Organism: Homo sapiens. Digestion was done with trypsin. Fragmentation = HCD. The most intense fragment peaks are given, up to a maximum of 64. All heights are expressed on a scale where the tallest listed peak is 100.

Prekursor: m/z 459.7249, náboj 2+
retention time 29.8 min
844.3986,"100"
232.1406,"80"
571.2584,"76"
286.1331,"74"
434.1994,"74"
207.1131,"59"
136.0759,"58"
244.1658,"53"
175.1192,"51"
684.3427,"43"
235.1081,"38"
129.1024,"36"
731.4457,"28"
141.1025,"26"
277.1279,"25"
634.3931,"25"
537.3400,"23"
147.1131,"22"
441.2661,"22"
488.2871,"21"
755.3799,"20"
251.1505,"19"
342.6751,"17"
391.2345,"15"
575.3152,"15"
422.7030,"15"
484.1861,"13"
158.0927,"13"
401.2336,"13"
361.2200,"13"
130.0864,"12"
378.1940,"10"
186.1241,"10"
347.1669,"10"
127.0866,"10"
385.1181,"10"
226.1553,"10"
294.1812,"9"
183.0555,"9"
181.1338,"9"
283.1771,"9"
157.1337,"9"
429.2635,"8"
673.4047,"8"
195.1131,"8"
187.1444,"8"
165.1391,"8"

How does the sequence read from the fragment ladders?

The precursor appears at m/z 459.7249 with charge 2+; its neutral mass is 917.435 Da.

y ladder from the C-terminus, baseline water + proton = 19.018:
y1 175.1192: +156.1014 = R
y2 232.1406: +57.0214 = G
y3 347.1669: +115.0263 = D
y4 434.1994: +87.0325 = S
y5 571.2584: +137.0590 = H
y6 684.3427: +113.0843 = L/I
y7 755.3799: +71.0372 = A
Going from the last y ion to the whole peptide (MH+): 163.06 = Y

Peptide: YALHSDGR | calculated mass: 917.436 Da. The ladders do not distinguish L from I.

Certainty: 99%
Assigned peaks: y1 +R at 175.12, y2 +G at 232.14, y3 +D at 347.17, y4 +S at 434.20, y5 +H at 571.26, y5(2+) at 286.13, y6 +L at 684.34, y6(2+) at 342.68, y7 +A at 755.38, y7(2+) at 378.19, b2 +YA at 235.11, y1-NH3 at 158.09, y5-H2O(2+) at 277.13, a2 at 207.11, internal LH at 251.15, Imm-Y at 136.08